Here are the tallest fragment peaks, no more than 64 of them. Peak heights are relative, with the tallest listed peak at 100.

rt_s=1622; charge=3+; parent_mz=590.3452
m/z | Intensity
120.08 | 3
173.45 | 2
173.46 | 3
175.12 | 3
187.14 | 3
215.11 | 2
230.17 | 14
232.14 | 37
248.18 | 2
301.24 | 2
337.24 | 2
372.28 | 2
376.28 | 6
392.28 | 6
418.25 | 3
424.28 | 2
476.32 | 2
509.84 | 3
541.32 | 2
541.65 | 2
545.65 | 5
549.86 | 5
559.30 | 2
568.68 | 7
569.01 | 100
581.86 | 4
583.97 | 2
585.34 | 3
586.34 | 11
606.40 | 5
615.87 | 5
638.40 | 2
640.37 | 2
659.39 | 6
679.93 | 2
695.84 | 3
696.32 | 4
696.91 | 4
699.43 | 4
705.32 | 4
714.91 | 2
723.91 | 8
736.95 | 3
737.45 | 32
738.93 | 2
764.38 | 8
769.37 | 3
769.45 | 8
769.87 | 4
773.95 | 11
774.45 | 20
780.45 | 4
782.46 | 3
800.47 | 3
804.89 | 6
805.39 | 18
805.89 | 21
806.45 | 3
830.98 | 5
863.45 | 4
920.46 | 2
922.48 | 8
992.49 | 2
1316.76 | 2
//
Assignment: [+229.1629]-M[+15.9949]LK[+229.1629]PAFIFDGR
Confidence: high
Mods: a TMT 6/10/11-plex tag on the N-terminus, oxidation on M1 and a TMT 6/10/11-plex tag on K3
Chemical formula: C77[13C]8H135N17[15N]2O19S
Calculated mass: 1768.0111 Da
Backbone bonds with an ion: 7 of 10
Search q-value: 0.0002
Protein match: UDP-glucose 6-dehydrogenase (UGDH, O60701)
Protein's organism: Homo sapiens
Residues whose order the peaks leave open: P4-F6, F8-D9
Marked peaks: p-64^3 = 569.01; y2 = 232.14; whole tag = 230.17; b9^2 = 769.45; y8 = 922.48; y10^2 = 696.91; b6^2 = 581.86; y1 = 175.12; imm F = 120.08; y9^2 = 640.37; b3^2 = 424.28; y2-17 = 215.11; b7^2 = 638.40

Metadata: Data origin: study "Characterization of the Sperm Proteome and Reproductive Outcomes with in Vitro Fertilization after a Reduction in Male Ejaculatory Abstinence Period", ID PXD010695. The specimen is from Homo sapiens. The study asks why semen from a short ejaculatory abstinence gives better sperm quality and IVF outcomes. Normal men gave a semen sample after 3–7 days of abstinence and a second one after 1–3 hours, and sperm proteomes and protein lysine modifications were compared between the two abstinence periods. The digestion used trypsin. MS/MS on Orbitrap Fusion, fragmentation by HCD.